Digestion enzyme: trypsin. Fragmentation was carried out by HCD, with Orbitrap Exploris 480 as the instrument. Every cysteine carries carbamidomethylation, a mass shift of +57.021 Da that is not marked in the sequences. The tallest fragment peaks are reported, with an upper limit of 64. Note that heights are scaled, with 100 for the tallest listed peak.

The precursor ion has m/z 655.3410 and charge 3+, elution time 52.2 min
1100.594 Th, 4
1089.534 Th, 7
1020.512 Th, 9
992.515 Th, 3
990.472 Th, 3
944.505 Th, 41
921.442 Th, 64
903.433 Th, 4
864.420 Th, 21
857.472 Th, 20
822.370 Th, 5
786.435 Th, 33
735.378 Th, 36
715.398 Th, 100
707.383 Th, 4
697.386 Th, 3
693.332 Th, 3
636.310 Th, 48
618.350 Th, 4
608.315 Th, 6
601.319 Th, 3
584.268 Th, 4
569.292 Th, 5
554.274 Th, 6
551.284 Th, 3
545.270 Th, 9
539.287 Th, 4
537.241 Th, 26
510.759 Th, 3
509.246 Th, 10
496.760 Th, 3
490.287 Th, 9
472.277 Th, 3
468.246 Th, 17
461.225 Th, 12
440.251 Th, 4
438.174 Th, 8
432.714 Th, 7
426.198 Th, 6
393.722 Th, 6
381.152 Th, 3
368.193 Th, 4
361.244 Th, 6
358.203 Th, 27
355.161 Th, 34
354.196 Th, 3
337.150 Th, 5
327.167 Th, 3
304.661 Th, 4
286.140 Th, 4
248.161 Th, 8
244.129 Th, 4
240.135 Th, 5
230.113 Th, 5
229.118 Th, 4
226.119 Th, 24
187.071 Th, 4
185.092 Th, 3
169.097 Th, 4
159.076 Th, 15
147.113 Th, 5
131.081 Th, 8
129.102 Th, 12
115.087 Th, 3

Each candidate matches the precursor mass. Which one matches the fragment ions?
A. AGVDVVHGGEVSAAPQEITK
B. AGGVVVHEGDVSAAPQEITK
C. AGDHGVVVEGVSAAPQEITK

C
The matched b and y ions number 18 for A, 17 for B and 25 for C.

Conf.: 0.99
Fragment matches: 129.102 is y1-H2O, 131.081 is int(SA-CO), 147.113 is y1, 159.076 is int(SA), 169.097 is int(AP), 187.071 is int(EG), 226.119 is int(PQ), 229.118 is int(VE), 230.113 is int(SAA), 240.135 is int(AAP), 244.129 is int(GVS), 248.161 is y2, 286.140 is int(VEG), 327.167 is int(SAAP), 337.150 is int(PQE-H2O), 355.161 is int(PQE), 358.203 is y6++, 361.244 is y3, 368.193 is b8++, 381.152 is b4, 393.722 is y7++, 426.198 is int(APQE), 432.714 is b9++, 438.174 is b5, 461.225 is b10++, 468.246 is int(PQEI), 472.277 is y4-H2O, 490.287 is y4, 509.246 is a6, 510.759 is b11++, 537.241 is b6, 545.270 is b12-H2O++, 554.274 is b12++, 569.292 is int(PQEIT), 601.319 is y5-NH3, 608.315 is a7, 618.350 is y5, 636.310 is b7, 697.386 is y6-H2O, 707.383 is a8, 715.398 is y6, 735.378 is b8, 786.435 is y7, 857.472 is y8, 864.420 is b9, 903.433 is b10-H2O, 921.442 is b10, 944.505 is y9, 992.515 is a11, 1020.512 is b11, 1089.534 is b12-H2O, 1100.594 is y11